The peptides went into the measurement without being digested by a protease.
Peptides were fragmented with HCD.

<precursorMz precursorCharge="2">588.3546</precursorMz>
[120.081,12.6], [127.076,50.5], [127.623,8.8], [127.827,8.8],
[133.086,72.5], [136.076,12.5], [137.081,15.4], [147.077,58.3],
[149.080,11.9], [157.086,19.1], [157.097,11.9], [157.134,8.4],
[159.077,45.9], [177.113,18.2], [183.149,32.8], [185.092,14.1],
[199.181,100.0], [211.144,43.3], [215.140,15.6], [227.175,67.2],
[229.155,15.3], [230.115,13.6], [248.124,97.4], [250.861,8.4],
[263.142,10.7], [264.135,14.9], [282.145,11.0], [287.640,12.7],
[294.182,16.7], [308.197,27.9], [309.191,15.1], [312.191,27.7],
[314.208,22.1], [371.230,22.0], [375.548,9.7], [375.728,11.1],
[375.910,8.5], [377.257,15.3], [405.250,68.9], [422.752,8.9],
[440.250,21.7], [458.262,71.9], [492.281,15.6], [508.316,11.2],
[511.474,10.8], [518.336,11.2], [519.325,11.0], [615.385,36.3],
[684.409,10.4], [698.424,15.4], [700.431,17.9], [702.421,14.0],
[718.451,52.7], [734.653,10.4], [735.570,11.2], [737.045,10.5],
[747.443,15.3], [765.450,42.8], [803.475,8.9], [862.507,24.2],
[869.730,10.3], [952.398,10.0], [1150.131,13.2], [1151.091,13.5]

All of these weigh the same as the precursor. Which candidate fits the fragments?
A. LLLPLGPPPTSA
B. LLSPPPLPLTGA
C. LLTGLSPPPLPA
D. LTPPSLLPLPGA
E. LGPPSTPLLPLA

Best fit: B

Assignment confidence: 99%
Explained peaks: y2 (147.08), y3 (248.12), y5 (458.26), y8 (765.45), y9 (862.51), b2 (227.18), b3 (314.21), b5 (508.32), b7 (718.45), y3-H2O (230.12), y5-H2O (440.25), y8-H2O (747.44), a2 (199.18), int(SP-CO) (157.10), int(TG) (159.08), int(PL-CO) (183.15), int(SP) (185.09), int(PL) (211.14), int(LT) (215.14), int(SPP-H2O) (264.14), int(SPP) (282.15), int(PLT-H2O) (294.18), int(PPL) (308.20), int(PLT) (312.19), int(PPPL) (405.25), int(PPLPL) (518.34), int(PPPLPL) (615.39)